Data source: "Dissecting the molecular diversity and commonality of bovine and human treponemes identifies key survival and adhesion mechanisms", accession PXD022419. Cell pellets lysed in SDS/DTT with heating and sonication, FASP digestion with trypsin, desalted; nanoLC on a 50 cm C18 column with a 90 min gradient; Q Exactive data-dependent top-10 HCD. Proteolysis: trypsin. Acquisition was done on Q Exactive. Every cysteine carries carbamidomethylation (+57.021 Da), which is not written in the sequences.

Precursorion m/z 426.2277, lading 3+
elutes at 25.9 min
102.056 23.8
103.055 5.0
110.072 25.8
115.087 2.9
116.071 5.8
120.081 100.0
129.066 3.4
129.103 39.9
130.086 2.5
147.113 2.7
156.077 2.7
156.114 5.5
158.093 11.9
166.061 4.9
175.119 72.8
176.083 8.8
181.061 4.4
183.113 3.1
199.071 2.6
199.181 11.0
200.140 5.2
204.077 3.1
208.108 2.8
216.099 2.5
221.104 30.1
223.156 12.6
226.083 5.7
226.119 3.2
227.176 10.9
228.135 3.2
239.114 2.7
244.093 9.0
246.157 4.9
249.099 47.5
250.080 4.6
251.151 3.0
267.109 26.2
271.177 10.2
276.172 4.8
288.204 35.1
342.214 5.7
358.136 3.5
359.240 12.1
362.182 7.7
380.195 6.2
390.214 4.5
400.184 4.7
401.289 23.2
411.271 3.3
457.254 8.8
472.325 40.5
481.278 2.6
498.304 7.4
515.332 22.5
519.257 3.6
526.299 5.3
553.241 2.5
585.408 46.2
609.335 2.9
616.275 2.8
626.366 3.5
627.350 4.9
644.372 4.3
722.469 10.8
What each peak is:
175.119  y(1)
288.204  y(2)
401.289  y(3)
515.332  y(4)
644.372  y(5)
276.172  b(2)
390.214  b(3)
519.257  b(4)
158.093  y(1)-NH3
271.177  y(2)-NH3
498.304  y(4)-NH3
626.366  y(5)-H2O
627.350  y(5)-NH3
616.275  b(5)-NH3
358.136  internal NEN
102.056  Imm-E
120.081  Imm-F
Proposed sequence: FKNENENLIR [very strong, 99%]
Formula: C55H89N17O18; Error: +3.2 ppm; Share of listed intensity explained: 42%; Bond coverage: 8 of 9; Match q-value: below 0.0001; Source protein: Uncharacterized protein (HMPREF9195_02278, A0AA87TE09); Residues: 64-73; Measured neutral mass: 1275.661 Da; Order not shown by the fragments: F1-K2
Probably co-isolated: EHLLLAR, 2+, precursor 426.26. Ions: y(2) 246.157, b(2) 267.109, y(3) 359.240, b(3) 380.195, y(4) 472.325, y(5) 585.408, y(6) 722.469